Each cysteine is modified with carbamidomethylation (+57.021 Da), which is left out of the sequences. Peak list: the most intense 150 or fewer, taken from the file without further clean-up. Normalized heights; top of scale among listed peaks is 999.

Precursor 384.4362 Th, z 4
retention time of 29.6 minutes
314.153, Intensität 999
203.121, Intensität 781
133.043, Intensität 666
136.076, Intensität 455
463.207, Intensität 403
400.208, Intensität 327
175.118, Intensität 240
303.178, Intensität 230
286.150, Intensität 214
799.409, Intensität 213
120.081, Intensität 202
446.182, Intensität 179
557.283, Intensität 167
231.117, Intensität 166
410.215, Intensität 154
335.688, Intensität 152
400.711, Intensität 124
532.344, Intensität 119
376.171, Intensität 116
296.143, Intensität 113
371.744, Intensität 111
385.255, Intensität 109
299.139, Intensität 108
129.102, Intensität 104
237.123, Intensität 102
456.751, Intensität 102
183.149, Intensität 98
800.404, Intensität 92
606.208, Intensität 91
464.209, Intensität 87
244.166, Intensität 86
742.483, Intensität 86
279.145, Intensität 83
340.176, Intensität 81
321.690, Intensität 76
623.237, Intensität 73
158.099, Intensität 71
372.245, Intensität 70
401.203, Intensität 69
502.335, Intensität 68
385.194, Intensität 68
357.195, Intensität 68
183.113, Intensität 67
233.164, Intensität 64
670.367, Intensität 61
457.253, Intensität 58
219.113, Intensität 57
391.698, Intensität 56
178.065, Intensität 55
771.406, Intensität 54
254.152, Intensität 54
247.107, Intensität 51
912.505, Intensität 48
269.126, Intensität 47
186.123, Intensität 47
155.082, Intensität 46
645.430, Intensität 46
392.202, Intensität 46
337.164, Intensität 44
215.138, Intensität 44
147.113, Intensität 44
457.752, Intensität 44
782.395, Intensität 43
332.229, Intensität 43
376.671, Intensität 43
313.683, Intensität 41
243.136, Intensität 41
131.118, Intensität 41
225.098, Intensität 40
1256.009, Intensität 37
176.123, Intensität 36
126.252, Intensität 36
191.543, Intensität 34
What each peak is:
mz,ion
120.081,imm(F)
133.043,imm(C(cam))
175.118,y1
176.123,y1 iso1
186.123,b2
279.145,b5++
286.150,y2-NH3
303.178,y2
335.688,b6++
391.698,b7-NH3++
392.202,b7-NH3++ iso1
400.208,b7++
400.711,b7++ iso1
410.215,b4
446.182,y3-NH3
456.751,b8++
457.253,b8++ iso1
457.752,b8++ iso2
463.207,y3
464.209,y3 iso1
557.283,b5
606.208,y4-NH3
623.237,y4
670.367,b6
799.409,b7
Rank 1: KGSHFIELCCQR
Assignment confidence: very strong, 99%
PTMs: only the fixed ones
Elemental formula: C64H103N21O19S2
Calculated mass: 1533.7181 Da
Error: -1.5 ppm
Matched intensity: 43%
Measured neutral mass: 1533.716 Da
Termini: one end was not made by the enzyme
Residues the ladder does not order: K1-G2, S3-H4

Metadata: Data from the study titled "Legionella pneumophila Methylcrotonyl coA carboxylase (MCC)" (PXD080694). Organisms in this study: Legionella pneumophila subsp. pneumophila and Legionella pneumophila subsp. pneumophila str. Philadelphia 1. Sample conditions: strain: Philadelphia 1 (ATCC 33152); extract: StrepXT affinity purification, SDS-PAGE gel band. Digested with trypsin. Data acquired on Orbitrap Exploris 240.